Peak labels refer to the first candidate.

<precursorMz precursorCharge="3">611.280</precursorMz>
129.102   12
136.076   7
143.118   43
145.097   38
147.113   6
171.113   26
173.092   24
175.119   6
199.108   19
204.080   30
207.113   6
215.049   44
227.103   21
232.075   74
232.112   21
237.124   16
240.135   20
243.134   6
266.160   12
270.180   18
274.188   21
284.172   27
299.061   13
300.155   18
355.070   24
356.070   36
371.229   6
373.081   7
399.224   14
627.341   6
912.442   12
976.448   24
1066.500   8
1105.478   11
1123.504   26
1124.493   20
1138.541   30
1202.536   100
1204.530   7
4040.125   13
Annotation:
- y(1), 147.113
- y(2), 284.172
- y(3)^2+, 207.113
- y(5), 627.341
- y(8), 976.448
- y(9), 1105.478
- y(10), 1202.536
- b(2), 232.075
- y(1)-H2O, 129.102
- y(2)-H2O, 266.160
- y(8)-CH4SO, 912.442
- y(10)-CH4SO, 1138.541
- a(2), 204.080
- int. VGL, 270.180
- int. GLE, 300.155
- int. VGLE, 399.224
Candidate: AC[Carbamidomethyl]VGLEPESDM[Oxidation]TLEHK, probability 99%
Calculated monoisotopic mass: 1830.8128 Da
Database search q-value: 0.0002

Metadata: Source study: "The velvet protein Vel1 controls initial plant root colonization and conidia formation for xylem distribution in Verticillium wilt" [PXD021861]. Sampled organism(s): Verticillium dahliae JR2. The sample: strain: JR2; material: mycelium; medium: potato dextrose medium; time: 72 h growth; extract: GFP-Trap affinity pull-down. Protein digestion was performed with trypsin. Acquisition instrument: Q Exactive HF. Processing: isotope clusters collapsed and converted to charge 1; other peaks left as measured.